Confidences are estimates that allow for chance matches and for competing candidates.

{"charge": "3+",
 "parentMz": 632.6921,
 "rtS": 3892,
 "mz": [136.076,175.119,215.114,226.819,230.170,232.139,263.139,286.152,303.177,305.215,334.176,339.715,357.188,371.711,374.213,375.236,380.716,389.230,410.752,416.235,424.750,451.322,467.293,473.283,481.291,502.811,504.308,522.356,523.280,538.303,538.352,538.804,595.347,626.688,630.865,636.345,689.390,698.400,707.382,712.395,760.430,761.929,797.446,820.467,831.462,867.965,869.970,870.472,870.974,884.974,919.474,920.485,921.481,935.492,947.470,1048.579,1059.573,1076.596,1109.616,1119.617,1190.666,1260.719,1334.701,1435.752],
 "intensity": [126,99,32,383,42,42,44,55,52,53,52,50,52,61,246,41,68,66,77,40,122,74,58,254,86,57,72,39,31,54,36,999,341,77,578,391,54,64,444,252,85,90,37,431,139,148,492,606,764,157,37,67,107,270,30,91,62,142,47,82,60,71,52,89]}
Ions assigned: 136.076 = immonium Y | 175.119 = y1 | 215.114 = y2-NH3 | 232.139 = y2 | 263.139 = YV internal | 286.152 = y3-NH3 | 303.177 = y3 | 305.215 = tag ion | 334.176 = AYV internal | 357.188 = y4-NH3 | 374.213 = y4 | 380.716 = b5-NH3²⁺ | 389.230 = b5²⁺ | 416.235 = b6-NH3²⁺ | 424.750 = b6²⁺ | 473.283 = y5 | 481.291 = b7²⁺ | 538.804 = b8²⁺ | 595.347 = b9²⁺ | 626.688 = parent-H2O³⁺ | 630.865 = b10²⁺ | 636.345 = y6 | 689.390 = b4-NH3 | 707.382 = y7 | 712.395 = b11²⁺ | 760.430 = b5-NH3 | 761.929 = b12²⁺ | 797.446 = b13²⁺ | 820.467 = y8 | 831.462 = b6-NH3 | 935.492 = y9 | 1048.579 = y10 | 1059.573 = b8-NH3 | 1076.596 = b8 | 1119.617 = y11 | 1260.719 = b10 | 1334.701 = y14 | 1435.752 = y15
Proposed sequence: (+304.21)-RTGSAALDLAYVAAGR
Confidence: confident, 99%
Competing matches: none
PTMs: a TMTpro tag on the N-terminus
Elemental formula: C76[13C]7H139N23[15N]2O25
Calculated monoisotopic mass: 1895.0549 Da
Bond coverage: 13 of 15
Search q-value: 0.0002

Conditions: Digestion: trypsin. Tandem mass spectra were obtained on Orbitrap Fusion Lumos.